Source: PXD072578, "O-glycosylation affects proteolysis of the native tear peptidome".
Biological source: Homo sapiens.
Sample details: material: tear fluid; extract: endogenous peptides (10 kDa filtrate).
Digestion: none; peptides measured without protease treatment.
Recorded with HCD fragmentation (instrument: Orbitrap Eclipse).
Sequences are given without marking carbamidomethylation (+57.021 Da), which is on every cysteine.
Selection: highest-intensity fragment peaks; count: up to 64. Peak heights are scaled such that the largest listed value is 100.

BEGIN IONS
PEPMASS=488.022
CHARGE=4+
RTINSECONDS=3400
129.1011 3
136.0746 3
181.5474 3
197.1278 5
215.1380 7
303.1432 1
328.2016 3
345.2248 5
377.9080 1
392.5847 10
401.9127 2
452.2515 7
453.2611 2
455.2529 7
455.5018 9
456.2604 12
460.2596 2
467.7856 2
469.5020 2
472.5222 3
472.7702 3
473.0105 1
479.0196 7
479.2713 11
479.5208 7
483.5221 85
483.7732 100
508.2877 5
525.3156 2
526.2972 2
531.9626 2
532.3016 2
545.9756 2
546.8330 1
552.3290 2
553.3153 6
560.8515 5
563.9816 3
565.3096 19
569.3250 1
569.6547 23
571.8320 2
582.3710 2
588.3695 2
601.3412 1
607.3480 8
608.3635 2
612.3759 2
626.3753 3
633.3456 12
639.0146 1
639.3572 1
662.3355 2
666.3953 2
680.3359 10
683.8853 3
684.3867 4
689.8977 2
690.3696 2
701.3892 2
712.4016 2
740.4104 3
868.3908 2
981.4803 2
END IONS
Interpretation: ELARTLKRLGMDGYRGI - almost certain, 99%
Elemental formula: C84H145N27O24S
Matched intensity: 70%
Bonds covered: 12 of 16
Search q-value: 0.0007
Organism: Homo sapiens
Residues whose order the peaks leave open: K7-R8, G10-M11, R15-I17
Annotation:
136.0746 → imm(Y)
215.1380 → a2
328.2016 → y3-17
345.2248 → y3
460.2596 → y12^3
483.5221 → prec-18^4
483.7732 → prec-17^4
508.2877 → y4
545.9756 → y14^3
553.3153 → b5-18
560.8515 → b10-18^2
565.3096 → y5
569.6547 → y15^3
607.3480 → y16^3
626.3753 → b11-18^2
633.3456 → y11^2
666.3953 → b6-18
680.3359 → y6
683.8853 → b12-18^2
684.3867 → b12-18^2 13C
712.4016 → b13-18^2
740.4104 → y13^2
868.3908 → y8
981.4803 → y9